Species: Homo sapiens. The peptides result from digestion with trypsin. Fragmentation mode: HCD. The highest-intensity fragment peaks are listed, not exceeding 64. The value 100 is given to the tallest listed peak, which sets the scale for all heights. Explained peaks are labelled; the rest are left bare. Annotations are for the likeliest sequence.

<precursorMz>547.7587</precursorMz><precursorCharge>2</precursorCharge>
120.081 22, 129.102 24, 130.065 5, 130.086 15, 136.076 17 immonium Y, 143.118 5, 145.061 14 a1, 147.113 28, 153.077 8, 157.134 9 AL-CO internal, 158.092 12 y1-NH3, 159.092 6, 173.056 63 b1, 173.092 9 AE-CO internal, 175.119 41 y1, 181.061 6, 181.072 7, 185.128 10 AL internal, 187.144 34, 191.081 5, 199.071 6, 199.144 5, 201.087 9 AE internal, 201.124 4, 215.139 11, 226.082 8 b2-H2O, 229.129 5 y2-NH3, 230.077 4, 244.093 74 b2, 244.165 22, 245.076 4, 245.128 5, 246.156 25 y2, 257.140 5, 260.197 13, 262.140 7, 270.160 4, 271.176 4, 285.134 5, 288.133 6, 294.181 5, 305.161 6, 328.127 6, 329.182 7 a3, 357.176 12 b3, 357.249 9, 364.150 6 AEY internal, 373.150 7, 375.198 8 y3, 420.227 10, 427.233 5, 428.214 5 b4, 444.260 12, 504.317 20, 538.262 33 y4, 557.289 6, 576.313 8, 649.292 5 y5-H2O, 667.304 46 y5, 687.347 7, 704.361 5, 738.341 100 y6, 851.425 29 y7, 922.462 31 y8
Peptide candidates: {"[Carbamyl]-EALAEYEAR": "99%"}
Mods: carbamylation on the N-terminus
Precursor error: -1.1 ppm
Organism: Homo sapiens
Residues whose order the peaks leave open: none